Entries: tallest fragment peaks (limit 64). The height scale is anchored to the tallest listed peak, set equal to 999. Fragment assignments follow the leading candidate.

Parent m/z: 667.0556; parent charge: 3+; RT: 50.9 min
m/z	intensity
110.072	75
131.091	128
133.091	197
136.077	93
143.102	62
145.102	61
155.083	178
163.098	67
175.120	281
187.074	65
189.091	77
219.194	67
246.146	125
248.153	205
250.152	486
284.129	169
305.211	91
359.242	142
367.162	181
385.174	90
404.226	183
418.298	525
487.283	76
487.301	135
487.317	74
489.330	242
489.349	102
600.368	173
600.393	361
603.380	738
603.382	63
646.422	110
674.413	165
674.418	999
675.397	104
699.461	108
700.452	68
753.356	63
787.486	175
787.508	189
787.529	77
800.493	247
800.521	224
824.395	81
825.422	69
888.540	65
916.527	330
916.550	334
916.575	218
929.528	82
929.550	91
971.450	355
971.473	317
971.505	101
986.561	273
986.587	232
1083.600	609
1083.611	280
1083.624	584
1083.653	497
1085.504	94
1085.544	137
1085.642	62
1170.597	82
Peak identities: 175.120 -> y1, 359.242 -> y3, 487.301 -> y4, 600.393 -> y5, 699.461 -> y6, 800.493 -> y7, 929.550 -> y8, 986.561 -> y9, 1083.611 -> y10, 418.298 -> b1, 489.330 -> b2, 603.380 -> b3, 674.413 -> b4, 787.508 -> b5, 916.550 -> b6, 646.422 -> a4, 385.174 -> internal PGET
Candidates, best first:
  (+304.21)-IANALEPGETVLQALR (prob. 99%)
Chemical formula: C81[13C]7H151N24[15N]O27; Precursor error: +1.7 ppm; Explained intensity: 33%; Bond coverage: 14 of 15; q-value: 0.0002; Source protein: OCRE domain-containing protein (Ahy_B10g101263, A0A444WZ41); Protein's organism: Arachis hypogaea

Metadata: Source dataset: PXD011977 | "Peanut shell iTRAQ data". The origin of the sample is Arachis hypogaea. The proteins were cleaved with trypsin. Instrument used: TripleTOF 5600.